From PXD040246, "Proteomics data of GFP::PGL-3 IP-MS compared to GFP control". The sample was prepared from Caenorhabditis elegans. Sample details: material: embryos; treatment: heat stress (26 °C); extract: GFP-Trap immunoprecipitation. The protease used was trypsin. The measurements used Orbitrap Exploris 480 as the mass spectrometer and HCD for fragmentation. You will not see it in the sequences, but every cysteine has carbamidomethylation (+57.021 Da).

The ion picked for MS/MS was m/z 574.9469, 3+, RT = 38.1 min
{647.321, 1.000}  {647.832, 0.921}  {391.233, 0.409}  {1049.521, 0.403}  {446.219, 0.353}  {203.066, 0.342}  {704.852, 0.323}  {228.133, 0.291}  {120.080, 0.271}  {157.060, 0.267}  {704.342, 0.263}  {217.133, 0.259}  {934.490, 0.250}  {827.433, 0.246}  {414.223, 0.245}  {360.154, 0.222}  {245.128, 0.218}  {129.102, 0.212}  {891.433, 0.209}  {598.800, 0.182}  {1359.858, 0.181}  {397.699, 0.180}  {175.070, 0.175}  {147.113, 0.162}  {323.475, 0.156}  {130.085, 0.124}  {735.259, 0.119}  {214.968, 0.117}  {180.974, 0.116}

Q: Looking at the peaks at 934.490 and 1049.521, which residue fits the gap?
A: A residue mass of 115.027, that of aspartate (D), matches the observed gap of 115.031.

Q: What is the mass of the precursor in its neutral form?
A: Mass (neutral) 1721.819 Da, computed as (m/z − 1.00728) × 3.

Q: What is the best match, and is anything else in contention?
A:
* SDINPFDSQEAKPFK (prob. 99%)

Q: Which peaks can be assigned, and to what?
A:
  647.321 y11^2
  391.233 y3
  1049.521 y9
  203.066 b2
  228.133 internal-IN
  120.080 imm(F)
  704.342 y12^2
  217.133 internal-PF-28
  934.490 y8
  360.154 internal-PFD
  245.128 internal-PF
  129.102 y1-18
  598.800 y10^2
  175.070 a2
  147.113 y1
  130.085 y1-17

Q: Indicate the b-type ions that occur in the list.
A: b2.